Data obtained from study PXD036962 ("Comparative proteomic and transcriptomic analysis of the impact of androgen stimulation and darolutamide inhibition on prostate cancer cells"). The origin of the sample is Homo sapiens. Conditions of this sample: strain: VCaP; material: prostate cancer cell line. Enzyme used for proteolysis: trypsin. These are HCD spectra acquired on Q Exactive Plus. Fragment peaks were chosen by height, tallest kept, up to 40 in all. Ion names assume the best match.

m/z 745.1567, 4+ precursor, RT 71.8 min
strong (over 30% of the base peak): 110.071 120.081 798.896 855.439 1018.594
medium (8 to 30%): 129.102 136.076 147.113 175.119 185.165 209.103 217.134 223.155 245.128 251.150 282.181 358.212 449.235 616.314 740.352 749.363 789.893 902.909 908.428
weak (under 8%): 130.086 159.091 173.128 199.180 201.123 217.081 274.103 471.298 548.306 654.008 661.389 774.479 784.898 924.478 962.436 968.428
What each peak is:
m/z 110.071: imm H
m/z 120.081: imm F
m/z 129.102: y1-H2O
m/z 130.086: y1-NH3
m/z 147.113: y1
m/z 209.103: b2
m/z 217.134: internal PF-CO
m/z 223.155: internal IH-CO
m/z 245.128: internal PF
m/z 251.150: internal IH
m/z 358.212: internal LPF
m/z 449.235: y4
m/z 471.298: internal LPFI
m/z 548.306: y5
m/z 616.314: b17^3+
m/z 654.008: b18^3+
m/z 661.389: y6
m/z 740.352: b14-H2O^2+
m/z 749.363: b14^2+
m/z 789.893: b15-H2O^2+
m/z 798.896: b15^2+
m/z 855.439: b16^2+
m/z 908.428: b8
m/z 1018.594: y9
Peptide matches: {"HAEQQASRPPPPNSVIHLPFIIVNTSK": "90%"}
Modifications: none
Precursor mass error: +1.4 ppm
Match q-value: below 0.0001
Measured neutral mass: 2976.598 Da